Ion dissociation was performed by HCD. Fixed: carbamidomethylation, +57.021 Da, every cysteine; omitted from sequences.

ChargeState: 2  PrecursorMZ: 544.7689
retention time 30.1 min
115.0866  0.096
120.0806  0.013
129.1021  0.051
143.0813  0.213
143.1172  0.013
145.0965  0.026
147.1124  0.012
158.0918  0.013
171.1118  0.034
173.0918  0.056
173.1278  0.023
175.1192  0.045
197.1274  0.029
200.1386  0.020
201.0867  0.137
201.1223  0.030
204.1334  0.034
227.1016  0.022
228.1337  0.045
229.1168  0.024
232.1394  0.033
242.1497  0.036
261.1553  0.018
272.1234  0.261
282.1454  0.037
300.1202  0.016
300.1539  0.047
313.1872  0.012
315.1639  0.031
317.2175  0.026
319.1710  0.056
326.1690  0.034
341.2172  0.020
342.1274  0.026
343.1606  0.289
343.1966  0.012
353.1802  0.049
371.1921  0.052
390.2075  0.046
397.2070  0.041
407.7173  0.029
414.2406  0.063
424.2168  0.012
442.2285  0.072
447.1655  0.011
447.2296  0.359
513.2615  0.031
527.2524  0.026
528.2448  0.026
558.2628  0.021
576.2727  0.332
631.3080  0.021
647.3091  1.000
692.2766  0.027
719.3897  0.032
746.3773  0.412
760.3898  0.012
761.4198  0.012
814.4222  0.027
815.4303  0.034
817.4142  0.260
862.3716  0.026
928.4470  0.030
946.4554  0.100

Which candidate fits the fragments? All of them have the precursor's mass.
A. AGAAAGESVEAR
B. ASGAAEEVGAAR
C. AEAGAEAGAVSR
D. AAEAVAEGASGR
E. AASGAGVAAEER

D - AAEAVAEGASGR. Looking at matched b and y ions, we get 2 for A, 1 for B, 5 for C, 15 for D and 3 for E.

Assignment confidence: almost certain
Fragment matches:
  647.3091 y7
  746.3773 y8
  447.2296 y5
  576.2727 y6
  343.1606 b4
  272.1234 b3
  817.4142 y9
  143.0813 b2
  201.0867 internal AE
  946.4554 y10
  115.0866 a2
  442.2285 b5
  319.1710 y3
  173.0918 internal AE-CO
  371.1921 internal AEAV
  300.1539 internal EAV
  390.2075 y4
  175.1192 y1
  282.1454 internal EAV-H2O
  242.1497 internal AVA
  171.1118 internal AV
  232.1394 y2
  513.2615 b6
  315.1639 a4
  928.4470 y10-H2O
  558.2628 y6-H2O
  158.0918 y1-NH3
  143.1172 internal AV-CO
  424.2168 b5-H2O